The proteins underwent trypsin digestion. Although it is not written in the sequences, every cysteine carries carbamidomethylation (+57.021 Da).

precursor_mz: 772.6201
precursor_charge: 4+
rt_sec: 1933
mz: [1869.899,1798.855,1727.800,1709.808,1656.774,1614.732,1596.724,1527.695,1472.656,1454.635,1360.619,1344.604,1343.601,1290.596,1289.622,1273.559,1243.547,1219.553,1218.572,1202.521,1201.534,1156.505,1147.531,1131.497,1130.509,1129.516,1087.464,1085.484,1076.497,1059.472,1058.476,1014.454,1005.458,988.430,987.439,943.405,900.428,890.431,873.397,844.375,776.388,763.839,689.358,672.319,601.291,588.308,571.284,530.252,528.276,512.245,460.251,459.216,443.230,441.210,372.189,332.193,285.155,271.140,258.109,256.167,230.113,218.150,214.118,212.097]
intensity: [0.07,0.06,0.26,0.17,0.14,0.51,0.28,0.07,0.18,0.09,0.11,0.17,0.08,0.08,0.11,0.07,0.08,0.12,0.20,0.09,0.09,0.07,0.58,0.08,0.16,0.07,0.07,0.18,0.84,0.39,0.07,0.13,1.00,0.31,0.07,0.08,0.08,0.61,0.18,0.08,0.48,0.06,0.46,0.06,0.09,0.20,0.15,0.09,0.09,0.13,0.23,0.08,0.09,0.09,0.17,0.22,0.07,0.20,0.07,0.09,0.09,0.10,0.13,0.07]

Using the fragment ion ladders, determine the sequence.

In neutral form, the 4+ precursor at m/z 772.6201 has a mass of 3086.451 Da.

y-ion ladder, read starting at the C-terminus, from H2O plus a proton (19.018):
y2 218.150: +199.132 = a gap consistent with A + K
y3 332.193: +114.043 = N
y4 460.251: +128.058 = Q
y5 588.308: +128.057 = Q
y6 689.358: +101.050 = T
y7 776.388: +87.030 = S
y8 890.431: +114.043 = N
y9 1005.458: +115.027 = D
y10 1076.497: +71.039 = A
y11 1147.531: +71.034 = A
y12 1218.572: +71.041 = A
How far from the last y ion to MH+? 1868.89 = a stretch that the mass alone does not identify

b series | from N-terminus | start H+ (1.007):
b? 271.140: +270.133 = a gap consistent with N + R
b? 372.189: +101.049 = T
b? 459.216: +87.027 = S
b? 530.252: +71.036 = A
b? 601.291: +71.039 = A
b? 844.375: +243.084 = a gap consistent with D + Q, or E + N, or G + W
b? 1087.464: +243.089 = a gap consistent with D + Q, or E + N, or G + W
b? 1344.604: +257.140 = a gap consistent with E + K, or R + T
b? 1472.656: +128.052 = Q
b? 1614.732: +142.076 = a gap consistent with A + A
b? 1727.800: +113.068 = L/I
b? 1798.855: +71.055 = A
b? 1869.899: +71.044 = A

Result: {270.133}TSAA{243.084}{243.089}{257.140}Q{142.076}LAAAAADNSTQQN{199.132}, incomplete where a mass is shown. I and L are not distinguished.

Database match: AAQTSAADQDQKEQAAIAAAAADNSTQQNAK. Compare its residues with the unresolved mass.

- AAQ: calculated 270.133, observed 270.133
- DQ: calculated 243.086, observed 243.084
- DQ: calculated 243.086, observed 243.089
- KE: calculated 257.138, observed 257.140
- AA: calculated 142.074, observed 142.076
- AK: calculated 199.132, observed 199.132
Total: 3086.450 Da calculated, 3086.451 Da from the precursor.

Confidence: 99%
Peak assignments:
1005.458 → y9
1076.497 → y10
890.431 → y8
1147.531 → y11
1614.732 → b16
776.388 → y7
689.358 → y6
1059.472 → y10-NH3
988.430 → y9-NH3
1596.724 → b16-H2O
1727.800 → b17
460.251 → y4
332.193 → y3
588.308 → y5
271.140 → b3
1218.572 → y12
873.397 → y8-NH3
1472.656 → b14
1709.808 → b17-H2O
372.189 → b4
1344.604 → b13
1130.509 → y11-NH3
571.284 → y5-NH3
512.245 → b6-H2O
214.118 → int. AAA
218.150 → y2
1201.534 → y12-NH3
601.291 → b7
443.230 → y4-NH3
230.113 → int. QT
256.167 → int. AAI
1454.635 → b14-H2O
441.210 → b5-H2O
530.252 → b6
844.375 → b9
459.216 → b5
1869.899 → b19
258.109 → int. EQ
285.155 → int. AAAA
1087.464 → b11
987.439 → y9-H2O
1129.516 → y11-H2O
1058.476 → y10-H2O
763.839 → b15-NH3^2+
1798.855 → b18